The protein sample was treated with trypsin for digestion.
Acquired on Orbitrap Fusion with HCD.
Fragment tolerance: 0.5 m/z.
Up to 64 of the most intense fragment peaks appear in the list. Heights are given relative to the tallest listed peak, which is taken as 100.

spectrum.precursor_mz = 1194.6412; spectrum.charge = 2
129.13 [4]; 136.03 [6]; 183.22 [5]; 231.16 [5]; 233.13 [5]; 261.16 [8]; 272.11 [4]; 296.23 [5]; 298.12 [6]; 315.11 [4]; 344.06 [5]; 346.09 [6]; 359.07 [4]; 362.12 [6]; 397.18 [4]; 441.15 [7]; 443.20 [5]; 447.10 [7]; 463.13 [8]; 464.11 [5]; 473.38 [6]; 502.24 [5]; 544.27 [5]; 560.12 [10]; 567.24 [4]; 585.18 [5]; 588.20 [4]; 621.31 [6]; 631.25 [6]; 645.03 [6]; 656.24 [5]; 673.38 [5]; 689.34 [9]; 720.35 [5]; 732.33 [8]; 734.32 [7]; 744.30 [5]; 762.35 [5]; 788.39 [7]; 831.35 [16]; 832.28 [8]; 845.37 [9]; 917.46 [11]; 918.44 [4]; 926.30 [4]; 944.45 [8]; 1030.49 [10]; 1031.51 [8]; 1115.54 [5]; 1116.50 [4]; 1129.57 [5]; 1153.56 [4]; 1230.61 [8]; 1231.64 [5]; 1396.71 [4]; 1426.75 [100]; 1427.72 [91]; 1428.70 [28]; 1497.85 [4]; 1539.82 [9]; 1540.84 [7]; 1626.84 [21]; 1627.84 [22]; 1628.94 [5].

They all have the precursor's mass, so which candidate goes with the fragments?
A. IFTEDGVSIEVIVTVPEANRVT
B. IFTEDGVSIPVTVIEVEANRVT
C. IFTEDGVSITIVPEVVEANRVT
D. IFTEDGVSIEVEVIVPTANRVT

B - IFTEDGVSIPVTVIEVEANRVT.

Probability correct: 99%
Peak annotations:
mz,ion
233.13,a_2
261.16,b_2
344.06,b_3-H2O
362.12,b_3
463.13,a_4
560.12,y_5
588.20,b_5-H2O
689.34,y_6
734.32,a_7
744.30,b_7-H2O
762.35,b_7
788.39,y_7
831.35,b_8-H2O
832.28,b_8-H2O iso1
917.46,y_8
918.44,y_8 iso1
944.45,b_9-H2O
1030.49,y_9
1129.57,y_10
1230.61,y_11
1426.75,y_13
1427.72,y_13 iso1
1539.82,y_14
1540.84,y_14 iso1
1626.84,y_15
1627.84,y_15 iso1